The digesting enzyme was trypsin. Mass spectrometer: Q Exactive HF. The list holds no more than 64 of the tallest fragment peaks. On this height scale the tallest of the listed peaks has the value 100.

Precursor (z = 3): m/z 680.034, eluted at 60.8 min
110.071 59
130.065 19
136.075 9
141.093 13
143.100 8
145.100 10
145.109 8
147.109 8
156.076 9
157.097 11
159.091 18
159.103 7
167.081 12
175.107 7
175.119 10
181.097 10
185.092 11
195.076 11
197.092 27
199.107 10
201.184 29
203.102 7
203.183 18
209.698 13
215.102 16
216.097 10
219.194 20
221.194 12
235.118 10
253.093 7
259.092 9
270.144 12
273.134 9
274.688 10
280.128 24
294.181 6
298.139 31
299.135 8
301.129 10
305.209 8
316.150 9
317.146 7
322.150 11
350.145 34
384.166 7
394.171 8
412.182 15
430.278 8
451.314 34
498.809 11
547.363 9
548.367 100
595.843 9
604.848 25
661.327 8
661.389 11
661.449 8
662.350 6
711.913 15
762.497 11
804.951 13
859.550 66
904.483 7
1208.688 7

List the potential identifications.
(+42.01)-ATTNWTLPDHPTLPK(+304.21)
Est. probability: 0.99
Other contenders: -

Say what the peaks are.
451.31 y1 +K(+304.21); 548.37 y2 +P; 274.69 y2^2; 661.45 y3 +L; 762.50 y4 +T; 859.55 y5 +P; 430.28 y5^2; 498.81 y6^2 +H; 1208.69 y8 +PD; 604.85 y8^2; 661.39 y9^2 +L; 711.91 y10^2 +T; 804.95 y11^2 +W; 215.10 b2 +(+42.01)-AT; 316.15 b3 +T; 595.84 y8-H2O^2; 197.09 b2-H2O; 298.14 b3-H2O; 412.18 b4-H2O; 175.11 internal-TT-CO; 181.10 internal-PT-H2O; 185.09 internal-TT-H2O; 199.11 internal-PT; 203.10 internal-TT; 216.10 internal-TN; 235.12 internal-HP; 253.09 internal-DH; 273.13 internal-NW-CO; 299.14 internal-TTN-H2O; 301.13 internal-NW; 317.15 internal-TTN; 350.15 internal-PDH; 661.33 internal-PDHPTL; 110.07 imm(H); 159.09 imm(W); 305.21 tag ion

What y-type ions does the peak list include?
y1, y2, y3, y4, y5, y6, y8, y9, y10 and y11.

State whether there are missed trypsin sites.
None.

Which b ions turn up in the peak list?
b2 and b3.

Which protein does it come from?
phosphoglycerate mutase (2,3-diphosphoglycerate-independent) (LOC123071196, A0A9R1JVQ3), residues 2 to 16; the same sequence is also encoded elsewhere (other genes: 2).